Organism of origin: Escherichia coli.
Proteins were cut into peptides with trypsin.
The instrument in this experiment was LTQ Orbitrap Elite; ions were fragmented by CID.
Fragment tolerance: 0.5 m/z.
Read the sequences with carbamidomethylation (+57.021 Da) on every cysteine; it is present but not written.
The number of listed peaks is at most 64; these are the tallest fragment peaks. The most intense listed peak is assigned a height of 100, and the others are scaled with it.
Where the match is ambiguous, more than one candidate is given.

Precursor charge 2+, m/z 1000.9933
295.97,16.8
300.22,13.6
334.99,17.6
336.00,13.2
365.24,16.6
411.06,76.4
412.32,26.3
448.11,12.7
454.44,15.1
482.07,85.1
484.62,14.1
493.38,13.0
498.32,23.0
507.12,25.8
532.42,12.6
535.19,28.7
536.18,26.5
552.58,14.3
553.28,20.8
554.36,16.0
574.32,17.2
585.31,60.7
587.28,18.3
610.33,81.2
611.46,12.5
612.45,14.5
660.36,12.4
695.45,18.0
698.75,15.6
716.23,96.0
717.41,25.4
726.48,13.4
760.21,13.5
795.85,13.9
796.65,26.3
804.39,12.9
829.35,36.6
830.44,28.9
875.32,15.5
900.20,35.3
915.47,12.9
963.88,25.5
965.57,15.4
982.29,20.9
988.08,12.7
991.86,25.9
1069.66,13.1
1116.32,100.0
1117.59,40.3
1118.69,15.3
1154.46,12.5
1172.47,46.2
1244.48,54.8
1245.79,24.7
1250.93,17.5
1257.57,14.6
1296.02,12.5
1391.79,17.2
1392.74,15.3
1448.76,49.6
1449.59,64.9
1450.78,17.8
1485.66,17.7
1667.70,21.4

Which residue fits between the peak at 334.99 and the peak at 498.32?
The spacing of 163.33 matches tyrosine (Y), whose residue mass is 163.06.

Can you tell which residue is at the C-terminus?
Lysine [K].

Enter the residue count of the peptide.
Length: 19 residues.

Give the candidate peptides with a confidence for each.
[Gln->pyro-Glu]-QALDAAGFKDTAIMSYSTK - firm

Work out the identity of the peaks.
  1116.32 y10
  716.23 y6
  482.07 b5
  610.33 b7
  411.06 b4
  585.31 y5
  1244.48 y11
  1448.76 y13
  1172.47 b12
  829.35 y7
  900.20 y8
  535.19 b6-H2O
  991.86 parent-H2O²⁺
  717.41 y6+i
  498.32 y4
  982.29 b10-H2O
  553.28 b6
  1485.66 b15-H2O
  334.99 y3
  1391.79 y12
  295.97 b3
  1392.74 y12+i
  1257.57 a13
  795.85 y15²⁺
  760.21 y14²⁺
  611.46 b7+i
  1154.46 b12-H2O

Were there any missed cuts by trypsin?
The number of missed sites is 1: after K9.

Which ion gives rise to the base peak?
Ion y10 is the peak at m/z 1116.32: the last 10 residues (DTAIMSYSTK), charge 1+.

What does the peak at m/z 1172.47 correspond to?
m/z 1172.47 is due to b12, that is, the first 12 residues (QALDAAGFKDTA), charge 1+.

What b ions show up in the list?
b3, b4, b5, b6, b7 and b12.